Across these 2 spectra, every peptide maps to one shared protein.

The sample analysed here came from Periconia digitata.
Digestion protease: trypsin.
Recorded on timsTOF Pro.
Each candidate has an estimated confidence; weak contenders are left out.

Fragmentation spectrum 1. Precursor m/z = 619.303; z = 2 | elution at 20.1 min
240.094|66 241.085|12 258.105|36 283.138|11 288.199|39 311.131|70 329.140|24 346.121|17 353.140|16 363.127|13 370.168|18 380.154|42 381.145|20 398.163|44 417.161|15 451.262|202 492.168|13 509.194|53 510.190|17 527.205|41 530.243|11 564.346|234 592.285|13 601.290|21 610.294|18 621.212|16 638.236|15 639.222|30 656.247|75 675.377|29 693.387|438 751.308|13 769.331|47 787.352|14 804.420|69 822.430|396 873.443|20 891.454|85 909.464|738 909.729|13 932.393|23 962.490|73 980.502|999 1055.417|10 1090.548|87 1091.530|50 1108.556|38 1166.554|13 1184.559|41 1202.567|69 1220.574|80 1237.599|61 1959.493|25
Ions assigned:
288.199	y2 +IR
451.262	y3 +Y
564.346	y4 +L
693.387	y5 +E
822.430	y6 +E
909.464	y7 +S
980.502	y8 +A
1108.556	y9 +Q
258.105	b2 +EQ
329.140	b3 +A
787.352	b7
675.377	y5-H2O
804.420	y6-H2O
891.454	y7-H2O
962.490	y8-H2O
1090.548	y9-H2O
1091.530	y9-NH3
240.094	b2-H2O
241.085	b2-NH3
311.131	b3-H2O
398.163	b4-H2O
527.205	b5-H2O
656.247	b6-H2O
769.331	b7-H2O
932.393	b8-H2O
610.294	p-H2O 2+
1237.599	p
346.121	int(SEE)
417.161	int(ASEE)
Proposed peptide: EQASEELYIR 99%

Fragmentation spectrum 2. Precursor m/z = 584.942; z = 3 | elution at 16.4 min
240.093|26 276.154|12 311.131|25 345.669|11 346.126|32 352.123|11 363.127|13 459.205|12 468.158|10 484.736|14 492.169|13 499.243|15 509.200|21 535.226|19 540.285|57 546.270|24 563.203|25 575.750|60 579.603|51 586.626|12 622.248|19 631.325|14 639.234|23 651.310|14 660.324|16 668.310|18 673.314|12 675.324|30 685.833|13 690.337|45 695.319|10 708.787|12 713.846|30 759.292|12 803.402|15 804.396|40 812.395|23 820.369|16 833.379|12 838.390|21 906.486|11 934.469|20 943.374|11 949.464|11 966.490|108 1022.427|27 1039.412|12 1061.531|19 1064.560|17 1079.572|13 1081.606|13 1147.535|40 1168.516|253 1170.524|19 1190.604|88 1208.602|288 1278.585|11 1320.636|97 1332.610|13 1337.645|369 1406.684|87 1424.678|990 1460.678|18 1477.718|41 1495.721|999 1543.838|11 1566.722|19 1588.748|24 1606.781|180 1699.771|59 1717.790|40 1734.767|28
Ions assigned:
276.154	y2 +EK
690.337	y5 +REE
345.669	y5 2+
966.490	y7 +YI
1079.572	y8 +L
540.285	y8 2+
1208.602	y9 +E
1337.645	y10 +E
1424.678	y11 +S
1495.721	y12 +A
499.243	y12 3+
812.395	y13 2+ +Q
673.314	y5-NH3
949.464	y7-NH3
1190.604	y9-H2O
1320.636	y10-NH3
660.324	y10-H2O 2+
1406.684	y11-H2O
1477.718	y12-H2O
803.402	y13-H2O 2+
240.093	b2-H2O
311.131	b3-H2O
459.205	int(SEEL)
Proposed peptide: EQASEELYIREEEK 99%

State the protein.
ATPase inhibitor, mitochondrial (PDIGIT_LOCUS12875, A0A9W4XYH5).

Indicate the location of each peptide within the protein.
EQASEELYIR (47-56), EQASEELYIREEEK (47-60).

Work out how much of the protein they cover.
Coverage = 14/90 residues = 16%.